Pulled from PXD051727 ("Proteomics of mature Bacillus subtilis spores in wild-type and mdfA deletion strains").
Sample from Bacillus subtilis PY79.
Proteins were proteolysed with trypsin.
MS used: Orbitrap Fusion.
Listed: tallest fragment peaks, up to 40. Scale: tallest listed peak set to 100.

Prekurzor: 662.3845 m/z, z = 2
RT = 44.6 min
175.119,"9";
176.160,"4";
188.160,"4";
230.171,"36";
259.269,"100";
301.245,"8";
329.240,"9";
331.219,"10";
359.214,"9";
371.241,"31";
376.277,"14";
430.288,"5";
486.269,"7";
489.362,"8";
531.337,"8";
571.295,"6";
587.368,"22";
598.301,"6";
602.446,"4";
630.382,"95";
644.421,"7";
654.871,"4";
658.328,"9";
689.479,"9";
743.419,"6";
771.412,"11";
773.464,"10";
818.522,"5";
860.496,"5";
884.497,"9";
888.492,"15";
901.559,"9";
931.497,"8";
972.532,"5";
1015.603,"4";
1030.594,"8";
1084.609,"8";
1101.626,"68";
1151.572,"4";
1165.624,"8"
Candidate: (+229.16)-EM(+15.99)ESLLK(+229.16)
ID confidence: probable
Molecular formula: C52[13C]8H104N10[15N]2O18S | Theoretical neutral mass: 1322.7521 Da | Mass error: +1.7 ppm | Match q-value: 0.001 | Organism: Bacillus subtilis | Observed mass: 1322.754 Da | Order not fixed by the main ion series: none
Peak annotations: 376.277: y1, 489.362: y2, 602.446: y3, 689.479: y4, 818.522: y5, 359.214: b1, 901.559: y6-CH4SO, 571.295: b3-CH4SO, 658.328: b4-CH4SO, 771.412: b5-CH4SO, 884.497: b6-CH4SO, 331.219: a1, 630.382: parent-CH4SO 2+, 230.171: tag ion